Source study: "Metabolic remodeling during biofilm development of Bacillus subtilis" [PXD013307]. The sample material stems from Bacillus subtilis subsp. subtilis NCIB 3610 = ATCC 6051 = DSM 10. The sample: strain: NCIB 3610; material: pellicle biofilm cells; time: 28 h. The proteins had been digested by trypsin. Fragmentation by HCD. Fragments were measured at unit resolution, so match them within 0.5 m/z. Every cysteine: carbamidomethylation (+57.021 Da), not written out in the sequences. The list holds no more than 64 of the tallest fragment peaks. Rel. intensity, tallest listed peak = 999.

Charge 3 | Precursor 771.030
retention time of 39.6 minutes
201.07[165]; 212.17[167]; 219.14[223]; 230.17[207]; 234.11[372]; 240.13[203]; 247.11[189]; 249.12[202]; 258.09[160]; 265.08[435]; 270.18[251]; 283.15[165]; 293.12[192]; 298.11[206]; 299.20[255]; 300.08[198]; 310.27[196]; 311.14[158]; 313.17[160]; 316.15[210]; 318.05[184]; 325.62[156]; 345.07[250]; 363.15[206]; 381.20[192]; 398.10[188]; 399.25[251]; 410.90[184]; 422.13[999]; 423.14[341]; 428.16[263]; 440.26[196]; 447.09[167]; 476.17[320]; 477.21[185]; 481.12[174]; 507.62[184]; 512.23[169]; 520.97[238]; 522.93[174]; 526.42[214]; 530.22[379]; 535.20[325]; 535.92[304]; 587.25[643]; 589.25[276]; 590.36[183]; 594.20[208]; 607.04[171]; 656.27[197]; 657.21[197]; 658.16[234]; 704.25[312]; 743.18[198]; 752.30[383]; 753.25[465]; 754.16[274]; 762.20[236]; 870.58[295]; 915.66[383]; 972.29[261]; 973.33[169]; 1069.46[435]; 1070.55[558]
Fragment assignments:
234.11: y2
265.08: a2
293.12: b2
345.07: y3-H2O
363.15: y3
428.16: b7++
476.17: y4
535.20: y9++
589.25: y5
752.30: y6
972.29: y8
973.33: y8 M+1
1069.46: y9
Top hit: EYM[Oxidation]VSTKEEEPGYYLLESK
Probability: 99%
Alternatives: -
PTMs: oxidation on M3
Formula: C103H155N21O37S
Cleavages seen: 9 of 18
Species: Bacillus subtilis
Stretches of unproven order: E1-Y2, M3-K7, G12-Y13, S18-K19